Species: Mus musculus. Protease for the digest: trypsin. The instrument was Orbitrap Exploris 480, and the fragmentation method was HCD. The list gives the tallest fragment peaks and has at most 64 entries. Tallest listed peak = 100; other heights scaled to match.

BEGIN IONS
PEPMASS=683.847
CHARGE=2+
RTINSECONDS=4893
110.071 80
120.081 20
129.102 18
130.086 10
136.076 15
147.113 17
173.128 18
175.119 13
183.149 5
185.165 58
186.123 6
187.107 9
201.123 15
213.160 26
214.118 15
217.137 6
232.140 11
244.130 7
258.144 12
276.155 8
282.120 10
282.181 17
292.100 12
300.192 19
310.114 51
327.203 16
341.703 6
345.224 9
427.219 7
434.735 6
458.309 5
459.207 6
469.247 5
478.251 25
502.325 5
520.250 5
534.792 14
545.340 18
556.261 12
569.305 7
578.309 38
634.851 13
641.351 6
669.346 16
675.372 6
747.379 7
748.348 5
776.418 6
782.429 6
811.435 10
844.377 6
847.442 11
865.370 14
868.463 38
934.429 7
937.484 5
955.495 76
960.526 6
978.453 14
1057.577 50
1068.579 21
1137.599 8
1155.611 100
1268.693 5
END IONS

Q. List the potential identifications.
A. DGHPITDELLEK
Probability: 99%
Runners-up: none found

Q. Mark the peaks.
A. immonium H at 110.071 | y1-H2O at 129.102 | y1-NH3 at 130.086 | y1 at 147.113 | y2-H2O at 258.144 | y2 at 276.155 | a3 at 282.120 | b3 at 310.114 | int PITD at 427.219 | int ITDE at 459.207 | y4 at 502.325 | b5 at 520.250 | int PITDE at 556.261 | int PITDEL at 669.346 | y7 at 847.442 | b8 at 865.370 | y8 at 960.526 | b9 at 978.453 | y9 at 1057.577
Probably co-isolated: VISLSGEHSIIGR (2+, m/z 684.39): y1 at 175.119 | b2 at 213.160 | y2 at 232.140 | b3 at 300.192 | y3 at 345.224 | y4 at 458.309 | y5 at 545.340 | y8 at 868.463 | y9 at 955.495 | y10 at 1068.579 | y11 at 1155.611 | y12 at 1268.693